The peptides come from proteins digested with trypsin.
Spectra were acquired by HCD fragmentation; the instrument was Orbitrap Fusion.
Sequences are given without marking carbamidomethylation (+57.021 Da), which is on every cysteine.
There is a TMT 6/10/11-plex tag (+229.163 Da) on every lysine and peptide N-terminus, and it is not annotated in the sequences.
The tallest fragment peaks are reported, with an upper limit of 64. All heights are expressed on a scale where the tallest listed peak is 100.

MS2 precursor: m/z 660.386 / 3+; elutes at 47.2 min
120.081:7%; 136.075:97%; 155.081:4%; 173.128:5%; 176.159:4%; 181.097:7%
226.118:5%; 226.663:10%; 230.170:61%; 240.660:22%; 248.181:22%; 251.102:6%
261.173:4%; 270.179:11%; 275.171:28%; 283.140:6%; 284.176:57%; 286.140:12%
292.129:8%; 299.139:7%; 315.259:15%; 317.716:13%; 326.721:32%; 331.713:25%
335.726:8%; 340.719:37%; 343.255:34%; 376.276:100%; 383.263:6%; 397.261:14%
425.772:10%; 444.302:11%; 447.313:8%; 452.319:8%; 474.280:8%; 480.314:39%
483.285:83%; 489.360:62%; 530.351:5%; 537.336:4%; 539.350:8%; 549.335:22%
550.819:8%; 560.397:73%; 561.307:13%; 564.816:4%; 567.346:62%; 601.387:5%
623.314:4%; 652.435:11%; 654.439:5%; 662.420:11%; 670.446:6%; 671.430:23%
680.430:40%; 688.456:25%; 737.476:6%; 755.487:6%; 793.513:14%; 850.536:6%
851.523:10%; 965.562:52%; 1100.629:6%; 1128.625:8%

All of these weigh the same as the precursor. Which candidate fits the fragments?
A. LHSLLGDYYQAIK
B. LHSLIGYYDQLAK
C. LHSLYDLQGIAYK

It is A, LHSLLGDYYQAIK. Tally of matched b and y ions: 20 for A, 15 for B and 8 for C.

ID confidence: confident
Marked peaks:
y1 376.28
immonium Y 136.08
b7^2 483.29
y3 560.40
b3 567.35
y2 489.36
tag ion 230.17
b3^2 284.18
b7 965.56
b4 680.43
b2 480.31
b4^2 340.72
b1 343.26
b3-H2O^2 275.17
y4 688.46
b4-H2O^2 331.71
y4-NH3 671.43
b3-H2O 549.34
b2^2 240.66
a1 315.26
b5^2 397.26
b5 793.51
int(LGD) 286.14
b4-H2O 662.42
a4 652.44
y5 851.52
b6^2 425.77
a3 539.35
int(YQ) 292.13
b7-H2O^2 474.28
b8 1128.63
a2 452.32
a8 1100.63
b6 850.54
y4-H2O 670.45
b8^2 564.82